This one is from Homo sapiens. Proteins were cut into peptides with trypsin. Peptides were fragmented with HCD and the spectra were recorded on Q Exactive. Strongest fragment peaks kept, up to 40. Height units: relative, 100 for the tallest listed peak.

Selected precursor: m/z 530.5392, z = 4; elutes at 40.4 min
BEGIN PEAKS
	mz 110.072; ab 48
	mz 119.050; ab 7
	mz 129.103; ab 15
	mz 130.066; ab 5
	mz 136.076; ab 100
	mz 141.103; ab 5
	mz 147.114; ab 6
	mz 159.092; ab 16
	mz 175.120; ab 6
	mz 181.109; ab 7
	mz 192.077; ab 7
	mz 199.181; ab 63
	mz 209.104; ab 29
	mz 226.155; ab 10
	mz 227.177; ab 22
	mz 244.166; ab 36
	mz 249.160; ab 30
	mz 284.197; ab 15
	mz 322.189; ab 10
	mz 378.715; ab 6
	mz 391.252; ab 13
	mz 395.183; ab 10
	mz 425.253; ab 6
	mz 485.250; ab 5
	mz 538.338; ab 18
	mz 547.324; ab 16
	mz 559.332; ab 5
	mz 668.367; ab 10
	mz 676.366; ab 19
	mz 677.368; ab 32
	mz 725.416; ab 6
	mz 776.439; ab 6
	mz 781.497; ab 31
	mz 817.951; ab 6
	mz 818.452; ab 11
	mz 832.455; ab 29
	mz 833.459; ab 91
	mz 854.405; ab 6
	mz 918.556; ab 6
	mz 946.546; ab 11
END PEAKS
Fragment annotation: 147.114: y1 +K | 244.166: y2 +P | 781.497: y7 | 391.252: y7++ | 918.556: y8 +H | 559.332: y10++ +AQ | 668.367: y12++ +SM | 817.951: y14++ +WL | 485.250: b4 | 129.103: y1-H2O | 226.155: y2-H2O | 249.160: a2 | 181.109: int AH-CO | 209.104: int AH | 322.189: int LAH | 395.183: int AHW | 425.253: int PAAK(+57.02) | 538.338: int PAAK(+57.02)L | 110.072: Imm-H | 136.076: Imm-Y | 159.092: Imm-W | 818.452: y14++ isotope
Hits:
* YLAHWLSMAQHPAAK(+57.02)LPK: long shot, 35%
Neutral mass: 2118.128 Da